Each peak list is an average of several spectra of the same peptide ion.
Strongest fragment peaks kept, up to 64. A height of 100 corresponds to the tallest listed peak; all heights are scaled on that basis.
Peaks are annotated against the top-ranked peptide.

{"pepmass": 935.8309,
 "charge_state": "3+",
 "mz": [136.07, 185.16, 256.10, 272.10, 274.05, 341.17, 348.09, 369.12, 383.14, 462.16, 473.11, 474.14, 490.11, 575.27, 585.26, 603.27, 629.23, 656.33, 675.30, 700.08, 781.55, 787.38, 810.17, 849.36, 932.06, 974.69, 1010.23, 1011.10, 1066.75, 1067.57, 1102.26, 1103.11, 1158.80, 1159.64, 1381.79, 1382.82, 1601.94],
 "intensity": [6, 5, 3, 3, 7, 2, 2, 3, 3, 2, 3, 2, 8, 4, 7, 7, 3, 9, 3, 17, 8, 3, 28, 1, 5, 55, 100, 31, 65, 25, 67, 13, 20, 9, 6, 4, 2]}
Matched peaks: 136.07 = imm(Y), 272.10 = y_3-NH3, 490.11 = b_5, 575.27 = a_6, 585.26 = b_6-H2O, 603.27 = b_6, 656.33 = b_7-H2O, 700.08 = y_13 2+, 781.55 = y_14 2+, 787.38 = b_8, 810.17 = y_15 2+, 974.69 = y_18 2+, 1010.23 = y_19 2+, 1066.75 = y_20 2+, 1102.26 = y_21 2+, 1158.80 = y_22 2+, 1381.79 = y_13-NH3, 1382.82 = y_13-NH3 M+1
Proposed peptides:
- SESDALAIASEIGYPVVVRPSYVLGGR 90%
PTMs: none
Elemental formula: C125H201N33O40
Bond coverage: 8 of 26

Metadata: The sample analysed here came from Zea mays. Fragmentation method: HCD. Fragment tolerance: 0.5 m/z.